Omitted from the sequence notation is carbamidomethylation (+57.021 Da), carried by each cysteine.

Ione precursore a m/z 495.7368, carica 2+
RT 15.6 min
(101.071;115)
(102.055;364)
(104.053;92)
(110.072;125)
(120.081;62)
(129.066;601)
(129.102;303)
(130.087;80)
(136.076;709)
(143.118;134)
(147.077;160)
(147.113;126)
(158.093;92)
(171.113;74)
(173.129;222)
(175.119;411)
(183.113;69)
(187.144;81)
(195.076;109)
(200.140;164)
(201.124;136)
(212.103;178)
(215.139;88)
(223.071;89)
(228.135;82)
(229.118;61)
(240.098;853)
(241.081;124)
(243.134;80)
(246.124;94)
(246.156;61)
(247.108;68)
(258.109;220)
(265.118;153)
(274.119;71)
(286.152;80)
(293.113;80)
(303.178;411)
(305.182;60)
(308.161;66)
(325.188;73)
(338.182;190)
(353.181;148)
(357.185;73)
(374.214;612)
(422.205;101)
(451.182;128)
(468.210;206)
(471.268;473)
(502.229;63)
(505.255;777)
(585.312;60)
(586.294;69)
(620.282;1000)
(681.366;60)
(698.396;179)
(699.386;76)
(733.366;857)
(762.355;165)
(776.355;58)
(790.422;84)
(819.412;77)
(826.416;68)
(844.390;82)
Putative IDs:
- EQLDMAGAR (prob. 99%)
Modified residues: none | Precursor error: -1.0 ppm | Intensity explained: 57% | Neutral mass: 989.459 Da | Stretches of unproven order: E1-Q2
Fragment assignments:
immonium Q	101.07
a1	102.06
immonium M	104.05
int AG	129.07
y1-NH3	158.09
y1	175.12
int LD-CO	201.12
int LD	229.12
b2-H2O	240.10
b2-NH3	241.08
y2	246.16
b2	258.11
y3-NH3	286.15
y3	303.18
b3-H2O	353.18
y4-NH3	357.19
y4	374.21
b4-H2O	468.21
y5	505.26
y6	620.28
y7	733.37
y8-NH3	844.39

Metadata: Organism of origin: Homo sapiens. Recorded for this sample: strain: U2OS; material: cells. The proteins were cleaved with trypsin. Mass spectrometer: Q Exactive.